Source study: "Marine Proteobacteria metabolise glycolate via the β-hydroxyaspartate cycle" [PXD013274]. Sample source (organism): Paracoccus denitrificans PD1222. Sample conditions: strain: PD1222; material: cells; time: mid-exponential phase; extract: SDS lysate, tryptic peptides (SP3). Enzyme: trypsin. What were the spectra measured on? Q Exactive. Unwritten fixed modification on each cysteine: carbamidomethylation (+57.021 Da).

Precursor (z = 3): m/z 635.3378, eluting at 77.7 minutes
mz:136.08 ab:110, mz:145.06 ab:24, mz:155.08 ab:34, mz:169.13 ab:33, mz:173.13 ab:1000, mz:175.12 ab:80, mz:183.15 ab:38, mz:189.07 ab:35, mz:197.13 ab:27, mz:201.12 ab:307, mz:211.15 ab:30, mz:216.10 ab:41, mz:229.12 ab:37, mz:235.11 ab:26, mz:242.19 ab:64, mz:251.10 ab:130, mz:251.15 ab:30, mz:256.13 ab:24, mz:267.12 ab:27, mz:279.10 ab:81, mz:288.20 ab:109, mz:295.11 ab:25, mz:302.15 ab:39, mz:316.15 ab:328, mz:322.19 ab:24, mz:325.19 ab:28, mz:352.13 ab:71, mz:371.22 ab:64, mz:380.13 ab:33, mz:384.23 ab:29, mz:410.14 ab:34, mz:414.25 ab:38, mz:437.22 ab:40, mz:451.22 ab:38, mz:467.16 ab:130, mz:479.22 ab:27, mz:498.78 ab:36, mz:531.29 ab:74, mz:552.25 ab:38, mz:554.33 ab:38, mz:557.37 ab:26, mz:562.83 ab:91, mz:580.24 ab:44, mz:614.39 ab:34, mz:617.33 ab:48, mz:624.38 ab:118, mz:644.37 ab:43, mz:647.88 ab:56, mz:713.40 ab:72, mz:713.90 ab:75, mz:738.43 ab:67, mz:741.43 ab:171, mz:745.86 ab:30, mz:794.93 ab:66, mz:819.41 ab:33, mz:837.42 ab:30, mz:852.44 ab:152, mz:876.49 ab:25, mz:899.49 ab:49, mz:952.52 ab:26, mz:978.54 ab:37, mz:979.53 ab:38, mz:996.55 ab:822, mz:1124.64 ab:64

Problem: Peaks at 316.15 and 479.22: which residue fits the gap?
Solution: Taking the difference yields 163.07, in agreement with tyrosine (Y), residue mass 163.06.

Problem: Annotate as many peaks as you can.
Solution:
ion	m/z
imm. Y	136.08
internal-PG	155.08
a2	173.13
y1	175.12
internal-PL-CO	183.15
internal-MG	189.07
b2	201.12
internal-PL	211.15
internal-LD	229.12
internal-LK	242.19
internal-DY-CO	251.10
internal-PGT	256.13
internal-YM-CO	267.12
internal-DY	279.10
y2	288.20
internal-YM	295.11
internal-MGL	302.15
b3	316.15
internal-PLN	325.19
internal-YMG	352.13
y6++	371.22
internal-KPGT	384.23
internal-DYM	410.14
a4	451.22
internal-DYMG	467.16
b4	479.22
y9++	498.78
y4	531.29
y10++	562.83
y5	644.37
y12++	647.88
y13++	713.40
y13++ 13C	713.90
y6	741.43
y14++	794.93
y15++	852.44
y8	899.49
y9-H2O	978.54
y9	996.55
y10	1124.64

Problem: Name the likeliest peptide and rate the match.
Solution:
  SLDYMGLKPGTPLNEIR	high

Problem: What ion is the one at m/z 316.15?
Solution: mz=316.15; ion=b3; description=the first 3 residues (SLD), charge 1+

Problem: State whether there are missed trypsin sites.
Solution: No.

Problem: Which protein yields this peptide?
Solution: 3-isopropylmalate dehydratase large subunit (leuC, A1B513), residues 330 to 346.

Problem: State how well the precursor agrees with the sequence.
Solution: Compared with the calculated m/z (635.3364), the error amounts to +2.2 ppm.